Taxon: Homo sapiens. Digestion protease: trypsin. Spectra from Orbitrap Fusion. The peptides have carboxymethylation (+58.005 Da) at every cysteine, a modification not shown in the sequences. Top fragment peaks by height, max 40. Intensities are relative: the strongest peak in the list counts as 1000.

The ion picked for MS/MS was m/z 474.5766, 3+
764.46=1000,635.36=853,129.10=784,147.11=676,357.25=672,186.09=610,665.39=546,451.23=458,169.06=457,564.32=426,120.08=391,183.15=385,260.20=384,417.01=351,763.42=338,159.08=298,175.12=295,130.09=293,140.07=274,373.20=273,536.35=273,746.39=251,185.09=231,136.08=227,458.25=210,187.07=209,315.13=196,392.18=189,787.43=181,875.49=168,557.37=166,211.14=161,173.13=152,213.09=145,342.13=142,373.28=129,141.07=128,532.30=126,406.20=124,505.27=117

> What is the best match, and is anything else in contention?
ETEFKDDSLPIK, probability 99%

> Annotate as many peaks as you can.
129.10 (y1-H2O), 147.11 (y1), 357.25 (y3), 120.08 (imm(F)), 260.20 (y2), 130.09 (y1-NH3), 458.25 (y8++), 787.43 (y7), 557.37 (y5), 213.09 (b2-H2O), 342.13 (b3-H2O)

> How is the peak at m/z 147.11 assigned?
The m/z 147.11 peak is y1, meaning the last residue (K), charge 1+.

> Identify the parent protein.
CD2-associated protein (CD2AP, Q9Y5K6), residues 60 to 71.

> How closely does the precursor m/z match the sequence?
The calculated m/z equals 474.5768; accordingly, the error equals -0.4 ppm.

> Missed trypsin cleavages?
missed=1; after K5.